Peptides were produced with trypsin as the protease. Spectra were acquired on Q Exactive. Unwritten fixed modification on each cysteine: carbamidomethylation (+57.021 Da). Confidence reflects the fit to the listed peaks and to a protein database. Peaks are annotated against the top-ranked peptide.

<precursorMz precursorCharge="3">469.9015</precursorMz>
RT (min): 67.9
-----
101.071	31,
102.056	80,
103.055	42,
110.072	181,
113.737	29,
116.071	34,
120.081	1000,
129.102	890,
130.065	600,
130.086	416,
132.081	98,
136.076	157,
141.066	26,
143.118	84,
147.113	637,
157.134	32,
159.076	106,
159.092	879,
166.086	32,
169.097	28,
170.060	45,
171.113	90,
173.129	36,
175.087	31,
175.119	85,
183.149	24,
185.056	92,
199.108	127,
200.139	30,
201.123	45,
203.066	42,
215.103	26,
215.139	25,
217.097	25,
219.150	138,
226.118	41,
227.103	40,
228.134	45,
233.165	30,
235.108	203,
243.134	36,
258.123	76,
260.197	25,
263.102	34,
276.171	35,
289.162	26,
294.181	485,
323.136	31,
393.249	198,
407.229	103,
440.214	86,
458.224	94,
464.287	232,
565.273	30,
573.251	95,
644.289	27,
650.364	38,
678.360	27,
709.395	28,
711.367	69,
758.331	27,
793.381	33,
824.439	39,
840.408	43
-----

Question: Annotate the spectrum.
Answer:
mz,ion
147.113,y1 +K
294.181,y2 +F
393.249,y3 +V
464.287,y4 +A
650.364,y5 +W
458.224,b4
573.251,b5 +D
644.289,b6 +A
758.331,b7 +N
129.102,y1-H2O
130.086,y1-NH3
276.171,y2-H2O
440.214,b4-H2O
203.066,a2
143.118,internal AV-CO
171.113,internal AV
215.103,internal VD
258.123,internal WA
120.081,imm. F
159.092,imm. W

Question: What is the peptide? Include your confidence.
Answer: {"DDKVDANWAVFK": "99%"}

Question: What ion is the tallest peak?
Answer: That's imm. F at m/z 120.081, in other words the immonium ion of phenylalanine.

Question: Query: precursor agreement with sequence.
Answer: The error is -0.3 ppm relative to the theoretical m/z of 469.9016.

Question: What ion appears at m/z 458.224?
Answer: You are looking at b4 at m/z 458.224, which corresponds to the first 4 residues (DDKV), charge 1+.